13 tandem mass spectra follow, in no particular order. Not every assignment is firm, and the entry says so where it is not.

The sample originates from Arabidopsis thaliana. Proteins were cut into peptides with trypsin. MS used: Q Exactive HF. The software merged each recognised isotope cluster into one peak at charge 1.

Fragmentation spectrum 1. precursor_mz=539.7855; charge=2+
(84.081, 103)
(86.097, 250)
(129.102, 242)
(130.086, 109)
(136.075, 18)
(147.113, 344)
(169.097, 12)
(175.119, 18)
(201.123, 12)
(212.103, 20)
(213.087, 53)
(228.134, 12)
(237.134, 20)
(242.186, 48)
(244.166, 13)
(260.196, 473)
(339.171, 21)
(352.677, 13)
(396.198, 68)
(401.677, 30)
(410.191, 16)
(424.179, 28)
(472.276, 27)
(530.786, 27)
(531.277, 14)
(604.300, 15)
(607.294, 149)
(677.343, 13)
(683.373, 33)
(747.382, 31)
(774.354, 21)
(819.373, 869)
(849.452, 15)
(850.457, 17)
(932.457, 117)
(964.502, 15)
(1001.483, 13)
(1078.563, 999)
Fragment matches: 84.081 [immonium K-17]; 86.097 [immonium L/I]; 129.102 [y1-18]; 130.086 [y1-17]; 147.113 [y1]; 212.103 [a2]; 213.087 [int. PD]; 242.186 [y2-18]; 260.196 [y2]; 352.677 [b6^2]; 396.198 [b3]; 401.677 [b7-17^2]; 410.191 [b7^2]; 424.179 [int. PNPD]; 472.276 [y4]; 531.277 [precursor-17^2]; 607.294 [b5]; 683.373 [y6]; 819.373 [b7]; 932.457 [b8]; 1078.563 [precursor]
Candidate: [+27.9949]-NPRPNPDIK
Posterior probability: 70%
Next best: something else, probability 30%

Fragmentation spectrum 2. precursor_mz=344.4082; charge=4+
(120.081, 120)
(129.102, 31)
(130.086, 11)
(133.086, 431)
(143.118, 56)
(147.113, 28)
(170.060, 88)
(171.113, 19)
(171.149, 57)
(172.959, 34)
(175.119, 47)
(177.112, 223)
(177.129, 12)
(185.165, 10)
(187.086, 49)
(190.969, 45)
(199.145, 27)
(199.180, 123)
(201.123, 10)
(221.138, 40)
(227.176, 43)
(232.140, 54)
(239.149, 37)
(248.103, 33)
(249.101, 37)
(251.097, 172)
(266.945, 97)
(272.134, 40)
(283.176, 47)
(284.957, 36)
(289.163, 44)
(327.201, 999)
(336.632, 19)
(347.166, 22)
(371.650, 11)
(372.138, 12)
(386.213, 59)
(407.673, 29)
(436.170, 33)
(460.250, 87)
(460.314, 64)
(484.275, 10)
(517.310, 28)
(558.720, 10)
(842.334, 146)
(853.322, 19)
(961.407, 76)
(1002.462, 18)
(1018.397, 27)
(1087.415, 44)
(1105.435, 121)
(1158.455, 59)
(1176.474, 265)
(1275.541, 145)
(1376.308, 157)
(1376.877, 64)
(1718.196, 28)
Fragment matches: 120.081 [immonium F]; 171.149 [a2]; 175.119 [y1]; 199.145 [b2]; 272.134 [y2-17]; 289.163 [y2]; 386.213 [y3]; 436.170 [y7^2]; 842.334 [b8]; 853.322 [y7-18]; 1018.397 [y8]; 1087.415 [y9-18]; 1105.435 [y9]; 1158.455 [y10-18]; 1176.474 [y10]; 1275.541 [y11]
Candidate: VVASFEGNFPNR and a calcium ion in place of two protons (+37.947 Da), position not fixed by the fragments
Posterior probability: 90%

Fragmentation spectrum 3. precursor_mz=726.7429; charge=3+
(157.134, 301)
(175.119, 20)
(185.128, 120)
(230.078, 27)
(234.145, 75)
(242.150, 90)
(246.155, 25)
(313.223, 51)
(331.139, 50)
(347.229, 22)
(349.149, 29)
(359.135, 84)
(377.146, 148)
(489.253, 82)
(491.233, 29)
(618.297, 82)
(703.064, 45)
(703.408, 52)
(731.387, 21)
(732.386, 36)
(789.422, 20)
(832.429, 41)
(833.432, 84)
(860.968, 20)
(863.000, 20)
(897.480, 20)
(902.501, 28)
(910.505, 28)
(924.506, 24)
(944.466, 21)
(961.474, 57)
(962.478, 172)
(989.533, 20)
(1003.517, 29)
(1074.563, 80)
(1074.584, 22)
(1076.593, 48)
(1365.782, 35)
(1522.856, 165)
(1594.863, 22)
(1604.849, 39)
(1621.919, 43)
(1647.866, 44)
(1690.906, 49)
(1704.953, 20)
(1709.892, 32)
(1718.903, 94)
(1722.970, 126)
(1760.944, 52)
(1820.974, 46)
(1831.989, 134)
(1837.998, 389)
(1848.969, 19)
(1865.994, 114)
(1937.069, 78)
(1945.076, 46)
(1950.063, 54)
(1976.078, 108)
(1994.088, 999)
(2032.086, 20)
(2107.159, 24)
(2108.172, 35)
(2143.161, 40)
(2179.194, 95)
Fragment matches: none made
Candidate: no reliable match

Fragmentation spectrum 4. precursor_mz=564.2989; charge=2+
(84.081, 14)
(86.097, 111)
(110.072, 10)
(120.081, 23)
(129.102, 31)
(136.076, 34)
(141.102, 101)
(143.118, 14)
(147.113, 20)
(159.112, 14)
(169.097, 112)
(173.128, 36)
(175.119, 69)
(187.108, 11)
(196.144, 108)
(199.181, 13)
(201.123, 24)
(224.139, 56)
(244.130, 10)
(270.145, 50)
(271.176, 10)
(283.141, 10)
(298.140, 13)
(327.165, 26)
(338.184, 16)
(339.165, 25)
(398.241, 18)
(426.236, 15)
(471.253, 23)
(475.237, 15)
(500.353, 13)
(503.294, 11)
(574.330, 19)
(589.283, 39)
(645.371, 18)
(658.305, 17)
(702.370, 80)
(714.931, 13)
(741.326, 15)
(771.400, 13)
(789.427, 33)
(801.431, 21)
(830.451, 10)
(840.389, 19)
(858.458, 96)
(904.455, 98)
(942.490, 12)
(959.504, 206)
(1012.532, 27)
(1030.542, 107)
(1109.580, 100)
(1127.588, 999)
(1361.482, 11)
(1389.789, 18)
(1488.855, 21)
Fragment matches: none made
Candidate: none found

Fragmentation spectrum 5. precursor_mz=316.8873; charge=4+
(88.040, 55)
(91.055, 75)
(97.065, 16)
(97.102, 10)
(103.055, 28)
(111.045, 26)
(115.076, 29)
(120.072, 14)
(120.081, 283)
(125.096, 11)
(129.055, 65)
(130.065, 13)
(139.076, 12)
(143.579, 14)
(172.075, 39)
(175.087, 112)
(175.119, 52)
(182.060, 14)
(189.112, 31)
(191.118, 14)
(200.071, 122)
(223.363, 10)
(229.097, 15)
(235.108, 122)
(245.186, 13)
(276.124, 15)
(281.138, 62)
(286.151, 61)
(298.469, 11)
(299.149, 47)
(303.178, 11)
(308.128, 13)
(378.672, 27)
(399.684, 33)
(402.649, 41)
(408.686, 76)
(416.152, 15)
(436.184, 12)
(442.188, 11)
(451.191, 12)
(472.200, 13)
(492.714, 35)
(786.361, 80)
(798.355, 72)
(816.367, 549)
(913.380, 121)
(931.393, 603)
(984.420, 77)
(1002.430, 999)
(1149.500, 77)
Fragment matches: none made
Candidate: no reliable match

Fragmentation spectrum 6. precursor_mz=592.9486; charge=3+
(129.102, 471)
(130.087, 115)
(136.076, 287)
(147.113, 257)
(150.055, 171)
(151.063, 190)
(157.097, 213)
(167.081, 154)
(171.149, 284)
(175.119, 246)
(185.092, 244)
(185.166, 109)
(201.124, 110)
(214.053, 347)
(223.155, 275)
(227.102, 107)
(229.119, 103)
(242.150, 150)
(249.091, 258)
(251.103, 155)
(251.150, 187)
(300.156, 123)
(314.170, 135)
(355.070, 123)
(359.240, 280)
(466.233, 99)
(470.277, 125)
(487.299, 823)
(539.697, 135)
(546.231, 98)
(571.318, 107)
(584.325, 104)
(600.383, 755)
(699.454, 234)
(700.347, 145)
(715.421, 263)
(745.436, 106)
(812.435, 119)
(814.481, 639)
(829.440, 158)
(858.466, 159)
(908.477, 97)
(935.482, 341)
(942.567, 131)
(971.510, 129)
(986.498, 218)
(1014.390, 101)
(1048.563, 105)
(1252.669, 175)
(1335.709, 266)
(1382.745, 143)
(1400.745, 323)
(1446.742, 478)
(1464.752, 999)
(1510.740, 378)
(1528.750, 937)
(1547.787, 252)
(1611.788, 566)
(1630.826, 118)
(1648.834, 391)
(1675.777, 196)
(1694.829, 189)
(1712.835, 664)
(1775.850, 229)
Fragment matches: 136.076 [immonium Y]; 175.119 [y1]; 185.092 [b2-64]; 249.091 [b2]; 359.240 [y3]; 470.277 [y4-17]; 487.299 [y4]; 539.697 [b8^2]; 600.383 [y5]; 699.454 [y6]; 814.481 [y7]; 942.567 [y8]; 1014.390 [b8-64]; 1510.740 [y12-18]; 1528.750 [y12]; 1611.788 [y13-64]; 1675.777 [y13]
Candidate: TM[+15.9949]EMM[+31.9898]YKDVIQALR
Posterior probability: 55%
Next best: TM[+15.9949]EM[+31.9898]MYKDVIQALR, probability 35%; something else, probability 10%

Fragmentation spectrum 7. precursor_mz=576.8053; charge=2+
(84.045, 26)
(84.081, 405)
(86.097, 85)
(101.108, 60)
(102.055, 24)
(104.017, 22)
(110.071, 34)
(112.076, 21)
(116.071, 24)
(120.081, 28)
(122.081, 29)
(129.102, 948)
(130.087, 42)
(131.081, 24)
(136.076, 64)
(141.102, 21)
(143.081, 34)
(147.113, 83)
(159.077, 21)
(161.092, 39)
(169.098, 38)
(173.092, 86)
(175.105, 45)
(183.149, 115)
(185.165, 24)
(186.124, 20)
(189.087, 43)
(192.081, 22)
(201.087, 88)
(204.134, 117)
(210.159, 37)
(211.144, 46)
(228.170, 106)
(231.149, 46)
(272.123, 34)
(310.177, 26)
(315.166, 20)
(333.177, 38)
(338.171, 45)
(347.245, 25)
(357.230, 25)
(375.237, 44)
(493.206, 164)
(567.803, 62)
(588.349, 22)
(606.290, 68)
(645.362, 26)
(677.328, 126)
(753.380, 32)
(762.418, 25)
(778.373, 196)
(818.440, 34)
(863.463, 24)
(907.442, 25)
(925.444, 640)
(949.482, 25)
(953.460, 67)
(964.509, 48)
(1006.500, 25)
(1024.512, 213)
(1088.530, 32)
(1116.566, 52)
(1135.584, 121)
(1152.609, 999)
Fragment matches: 84.045 [immonium E-18]; 84.081 [immonium K-17]; 86.097 [immonium L/I]; 101.108 [a1]; 102.055 [immonium E]; 120.081 [immonium F]; 129.102 [y1-18]; 130.087 [y1-17]; 147.113 [y1]; 186.124 [y2-18]; 204.134 [y2]; 210.159 [b2-18]; 211.144 [b2-17]; 228.170 [b2]; 315.166 [y3-18]; 333.177 [y3]; 347.245 [a3]; 357.230 [b3-18]; 375.237 [b3]; 493.206 [y4]; 567.803 [precursor-18^2]; 606.290 [y5]; 677.328 [y6]; 778.373 [y7]; 907.442 [y8-18]; 925.444 [y8]; 949.482 [b8]; 1006.500 [b9]; 1024.512 [y9]; 1152.609 [precursor]
Candidate: KVFTAIC[+57.0215]EGK
Posterior probability: 99%
Molecular formula: C51H85N13O15S | Peptide ends: one end was not made by the enzyme

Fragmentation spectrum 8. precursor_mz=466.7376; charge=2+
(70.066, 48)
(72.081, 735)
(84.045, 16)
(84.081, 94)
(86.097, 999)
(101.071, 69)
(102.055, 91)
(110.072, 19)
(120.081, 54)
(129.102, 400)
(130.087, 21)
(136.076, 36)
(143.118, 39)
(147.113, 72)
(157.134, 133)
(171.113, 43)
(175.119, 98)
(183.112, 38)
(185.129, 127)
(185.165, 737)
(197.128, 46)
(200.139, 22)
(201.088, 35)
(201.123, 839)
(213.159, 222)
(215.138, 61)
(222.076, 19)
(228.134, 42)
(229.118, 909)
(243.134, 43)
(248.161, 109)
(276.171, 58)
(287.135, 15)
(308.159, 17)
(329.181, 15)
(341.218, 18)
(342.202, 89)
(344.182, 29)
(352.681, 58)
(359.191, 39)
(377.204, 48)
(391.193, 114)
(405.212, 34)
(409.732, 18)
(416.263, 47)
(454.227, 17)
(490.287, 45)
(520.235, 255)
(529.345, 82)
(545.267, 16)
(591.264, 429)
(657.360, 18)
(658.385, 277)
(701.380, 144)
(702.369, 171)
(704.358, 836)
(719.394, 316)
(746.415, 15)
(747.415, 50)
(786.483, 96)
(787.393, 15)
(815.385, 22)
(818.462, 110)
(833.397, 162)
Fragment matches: 72.081 [immonium V]; 84.045 [immonium E-18]; 86.097 [immonium L/I]; 102.055 [immonium E]; 157.134 [int. LA-28]; 175.119 [y1]; 185.129 [int. LA]; 201.088 [int. AE]; 201.123 [a2]; 215.138 [int. EL-28]; 229.118 [b2]; 243.134 [int. EL]; 287.135 [y5-18^2]; 342.202 [b3]; 352.681 [y6^2]; 391.193 [y3]; 520.235 [y4]; 704.358 [y6]; 815.385 [y7-18]; 833.397 [y7]
Candidate: VELAETS[+27.9949]R
Posterior probability: 55%
Next best: VELAET[+27.9949]SR, probability 35%

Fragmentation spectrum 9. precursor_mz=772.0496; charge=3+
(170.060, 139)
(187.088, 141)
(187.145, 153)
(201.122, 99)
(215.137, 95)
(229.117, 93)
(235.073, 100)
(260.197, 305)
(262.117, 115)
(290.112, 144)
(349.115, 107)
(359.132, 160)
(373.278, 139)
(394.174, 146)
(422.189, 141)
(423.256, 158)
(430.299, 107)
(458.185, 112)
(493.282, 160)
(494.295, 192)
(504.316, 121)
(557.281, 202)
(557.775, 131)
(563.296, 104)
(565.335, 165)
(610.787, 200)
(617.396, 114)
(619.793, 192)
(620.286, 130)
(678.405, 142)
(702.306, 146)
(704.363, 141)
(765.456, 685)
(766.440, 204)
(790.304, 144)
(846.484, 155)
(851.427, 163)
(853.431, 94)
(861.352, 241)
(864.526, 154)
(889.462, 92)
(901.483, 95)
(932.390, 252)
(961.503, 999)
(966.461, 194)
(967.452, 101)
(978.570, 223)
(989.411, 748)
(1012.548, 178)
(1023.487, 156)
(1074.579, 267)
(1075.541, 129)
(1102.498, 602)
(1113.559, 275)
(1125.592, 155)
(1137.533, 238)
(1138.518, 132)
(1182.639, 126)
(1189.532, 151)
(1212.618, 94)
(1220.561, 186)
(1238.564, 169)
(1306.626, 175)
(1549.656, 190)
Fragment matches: 260.197 [y2]; 349.115 [int. SM[+15.9949]N]; 423.256 [y3]; 458.185 [b8-17^2]; 494.295 [y4]; 563.296 [y10^2]; 565.335 [y5]; 765.456 [y7]; 790.304 [b6]; 861.352 [b7]; 864.526 [y8]; 932.390 [b8]; 978.570 [y9]; 989.411 [b9]; 1102.498 [b10]; 1125.592 [y10]; 1189.532 [b11]; 1212.618 [y11]; 1549.656 [b14]
Candidate: C[+39.9949]DFRVEAAGLSM[+15.9949]NVSLAAYLK
Posterior probability: 70%
Next best: something else, probability 30%

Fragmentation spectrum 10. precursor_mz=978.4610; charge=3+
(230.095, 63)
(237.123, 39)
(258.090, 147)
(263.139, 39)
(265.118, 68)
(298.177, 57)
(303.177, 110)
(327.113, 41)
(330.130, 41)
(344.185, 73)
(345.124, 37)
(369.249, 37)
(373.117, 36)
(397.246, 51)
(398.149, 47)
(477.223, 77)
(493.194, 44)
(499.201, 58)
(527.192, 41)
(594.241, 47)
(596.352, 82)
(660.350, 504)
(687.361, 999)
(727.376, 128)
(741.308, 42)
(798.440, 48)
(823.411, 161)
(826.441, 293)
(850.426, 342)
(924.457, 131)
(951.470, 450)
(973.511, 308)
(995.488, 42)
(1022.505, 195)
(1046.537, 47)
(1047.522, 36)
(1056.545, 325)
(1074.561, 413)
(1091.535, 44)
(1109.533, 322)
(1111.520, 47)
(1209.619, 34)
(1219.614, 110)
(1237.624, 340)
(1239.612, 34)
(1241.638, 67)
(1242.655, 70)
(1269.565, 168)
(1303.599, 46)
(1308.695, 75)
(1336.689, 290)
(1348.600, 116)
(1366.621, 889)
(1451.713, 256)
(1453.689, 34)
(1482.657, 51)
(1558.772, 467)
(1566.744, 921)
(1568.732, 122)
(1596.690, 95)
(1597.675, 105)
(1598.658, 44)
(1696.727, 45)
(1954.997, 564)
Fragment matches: 230.095 [int. PC[+57.0215]-28]; 237.123 [int. TY-28]; 258.090 [int. PC[+57.0215]]; 263.139 [int. YV]; 265.118 [int. TY]; 303.177 [y2]; 330.130 [int. VDD]; 373.117 [int. DPC[+57.0215]]; 493.194 [int. YVDD]; 596.352 [y5-64]; 660.350 [y5]; 727.376 [b6]; 823.411 [y6]; 826.441 [b7]; 924.457 [y7]; 973.511 [b8]; 995.488 [y8]; 1056.545 [b9-18]; 1074.561 [b9]; 1209.619 [a10]; 1219.614 [b10-18]; 1237.624 [b10]; 1308.695 [a11]; 1336.689 [b11]; 1451.713 [b12]; 1482.657 [y12]; 1566.744 [b13]; 1597.675 [y13]; 1696.727 [y14]
Candidate: VVDREQVFTYVDDPC[+57.0215]S[+27.9949]ATYPLM[+15.9949]QR
Posterior probability: 85%
Next best: something else, probability 15%
Molecular formula: C127H193N33O43S2

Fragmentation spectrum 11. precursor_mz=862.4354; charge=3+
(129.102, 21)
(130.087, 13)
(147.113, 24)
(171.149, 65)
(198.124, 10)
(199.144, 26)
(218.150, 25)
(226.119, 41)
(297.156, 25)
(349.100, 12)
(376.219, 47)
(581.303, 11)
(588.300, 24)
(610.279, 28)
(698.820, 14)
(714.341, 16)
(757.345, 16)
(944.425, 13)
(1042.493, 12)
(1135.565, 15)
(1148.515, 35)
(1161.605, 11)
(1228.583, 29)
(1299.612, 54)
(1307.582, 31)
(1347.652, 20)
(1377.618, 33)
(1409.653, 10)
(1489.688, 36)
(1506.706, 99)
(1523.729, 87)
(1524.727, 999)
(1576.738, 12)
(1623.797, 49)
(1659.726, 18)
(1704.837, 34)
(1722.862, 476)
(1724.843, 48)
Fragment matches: none made
Candidate: no peptide assigned

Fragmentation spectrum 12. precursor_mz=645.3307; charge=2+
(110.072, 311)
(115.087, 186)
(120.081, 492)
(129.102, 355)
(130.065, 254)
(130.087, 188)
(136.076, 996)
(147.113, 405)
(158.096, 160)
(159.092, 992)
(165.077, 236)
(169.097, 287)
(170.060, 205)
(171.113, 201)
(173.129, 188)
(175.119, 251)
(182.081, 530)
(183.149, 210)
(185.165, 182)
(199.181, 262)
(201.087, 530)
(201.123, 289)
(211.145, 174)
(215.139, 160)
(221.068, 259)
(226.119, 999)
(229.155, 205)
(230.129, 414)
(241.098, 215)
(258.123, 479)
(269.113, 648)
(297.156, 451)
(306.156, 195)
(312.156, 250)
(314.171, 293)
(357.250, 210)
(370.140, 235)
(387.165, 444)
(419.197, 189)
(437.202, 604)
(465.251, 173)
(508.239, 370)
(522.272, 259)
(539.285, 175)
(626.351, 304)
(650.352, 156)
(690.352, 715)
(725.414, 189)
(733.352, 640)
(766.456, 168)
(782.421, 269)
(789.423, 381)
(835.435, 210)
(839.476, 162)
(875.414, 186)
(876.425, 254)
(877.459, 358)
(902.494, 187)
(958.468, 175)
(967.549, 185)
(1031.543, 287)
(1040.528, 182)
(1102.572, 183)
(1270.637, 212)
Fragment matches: 129.102 [y1-18]; 130.087 [y1-17]; 147.113 [y1]; 159.092 [immonium W]; 230.129 [a2]; 258.123 [b2]; 314.171 [int. AEL]; 357.250 [y3]; 387.165 [b3]; 626.351 [y6-64]; 690.352 [y6]; 725.414 [y7-64]; 789.423 [y7]; 902.494 [y8]; 967.549 [y9-64]; 1031.543 [y9]; 1102.572 [y10]
Candidate: WAELVGEM[+15.9949]PLK isolated at M+1
Posterior probability: 85%
Next best: WAELVADM[+15.9949]PLK isolated at M+1, probability 15%
Molecular formula: C59H93N13O17S | From protein: Alkaline/neutral invertase CINV1 (CINV1, Q9LQF2) | Protein's organism: Arabidopsis thaliana

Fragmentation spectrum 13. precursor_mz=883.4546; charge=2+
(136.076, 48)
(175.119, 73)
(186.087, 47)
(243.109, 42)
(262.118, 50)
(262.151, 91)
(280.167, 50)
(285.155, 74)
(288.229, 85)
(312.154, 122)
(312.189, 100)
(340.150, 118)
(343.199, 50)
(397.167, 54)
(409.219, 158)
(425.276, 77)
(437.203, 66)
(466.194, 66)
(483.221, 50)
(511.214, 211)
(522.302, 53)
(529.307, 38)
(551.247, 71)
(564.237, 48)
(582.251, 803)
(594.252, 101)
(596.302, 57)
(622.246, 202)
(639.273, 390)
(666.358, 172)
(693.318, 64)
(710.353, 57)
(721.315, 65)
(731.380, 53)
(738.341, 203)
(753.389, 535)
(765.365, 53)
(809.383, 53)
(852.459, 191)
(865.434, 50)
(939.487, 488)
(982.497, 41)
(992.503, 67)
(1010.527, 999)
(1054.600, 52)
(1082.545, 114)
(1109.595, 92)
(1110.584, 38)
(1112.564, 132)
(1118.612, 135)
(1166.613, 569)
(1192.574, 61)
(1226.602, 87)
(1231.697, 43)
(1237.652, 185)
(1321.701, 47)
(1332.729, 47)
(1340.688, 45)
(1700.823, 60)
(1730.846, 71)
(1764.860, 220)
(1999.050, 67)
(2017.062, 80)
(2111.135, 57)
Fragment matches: 175.119 [y1]; 186.087 [int. NA]; 243.109 [int. GNA]; 262.151 [y2]; 285.155 [int. IGN]; 340.150 [b3-17]; 409.219 [y3]; 511.214 [b5-17]; 522.302 [y4]; 582.251 [b6-17]; 639.273 [b7-17]; 666.358 [y6]; 738.341 [b8-17]; 753.389 [y7]; 809.383 [b9-17]; 852.459 [y8]; 939.487 [y9]; 1010.527 [y10]; 1109.595 [y11]; 1166.613 [y12]; 1237.652 [y13]
Candidate: QDIGNAGVASVSGSIFSR isolated at M+1
Posterior probability: 95%
Next best: Q[+0.9840]DIGNAGVASVSGSIFSR, probability 5%
Molecular formula: C74H121N23O27